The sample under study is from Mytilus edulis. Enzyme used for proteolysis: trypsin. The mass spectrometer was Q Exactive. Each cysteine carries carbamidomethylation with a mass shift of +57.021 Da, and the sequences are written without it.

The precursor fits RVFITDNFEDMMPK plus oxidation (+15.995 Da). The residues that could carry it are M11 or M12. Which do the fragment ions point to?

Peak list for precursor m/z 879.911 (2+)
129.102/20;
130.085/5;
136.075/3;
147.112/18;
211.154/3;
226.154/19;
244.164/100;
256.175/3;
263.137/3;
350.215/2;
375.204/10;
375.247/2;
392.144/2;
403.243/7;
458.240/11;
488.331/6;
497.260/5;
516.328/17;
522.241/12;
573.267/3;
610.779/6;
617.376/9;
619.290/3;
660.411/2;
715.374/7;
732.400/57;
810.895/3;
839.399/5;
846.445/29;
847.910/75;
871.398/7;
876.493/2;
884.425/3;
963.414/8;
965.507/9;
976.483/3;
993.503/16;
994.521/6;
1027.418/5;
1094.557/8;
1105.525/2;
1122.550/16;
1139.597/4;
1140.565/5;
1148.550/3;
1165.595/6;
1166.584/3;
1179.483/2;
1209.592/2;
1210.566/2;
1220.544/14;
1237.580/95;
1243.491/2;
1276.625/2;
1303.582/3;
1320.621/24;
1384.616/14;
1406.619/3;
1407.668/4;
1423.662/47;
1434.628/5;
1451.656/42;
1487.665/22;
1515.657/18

The peptide is RVFITDNFEDM[Oxidation]MPK; the site is M11. Supporting ion data: y3 at 375.204 and b11 at 1384.616. Fit: M11, not M12.

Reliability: near certain, 99%
Matched peaks:
m/z 147.112: y1
m/z 244.164: y2
m/z 375.204: y3
m/z 522.241: y4
m/z 1027.418: y8
m/z 1243.491: y10
m/z 256.175: b2
m/z 403.243: b3
m/z 516.328: b4
m/z 617.376: b5
m/z 732.400: b6
m/z 846.445: b7
m/z 993.503: b8
m/z 497.260: b8(2+)
m/z 1122.550: b9
m/z 1237.580: b10
m/z 619.290: b10(2+)
m/z 1384.616: b11
m/z 1515.657: b12
m/z 129.102: y1-H2O
m/z 130.085: y1-NH3
m/z 226.154: y2-H2O
m/z 458.240: y4-CH4SO
m/z 573.267: y5-CH4SO
m/z 963.414: y8-CH4SO
m/z 715.374: b6-NH3
m/z 976.483: b8-NH3
m/z 1105.525: b9-NH3
m/z 1220.544: b10-NH3
m/z 610.779: b10-NH3(2+)
m/z 1320.621: b11-CH4SO
m/z 1451.656: b12-CH4SO
m/z 375.247: a3
m/z 488.331: a4
m/z 1094.557: a9
m/z 1209.592: a10
m/z 1487.665: a12
m/z 847.910: p-CH4SO(2+)
m/z 871.398: p-NH3(2+)
m/z 392.144: int FED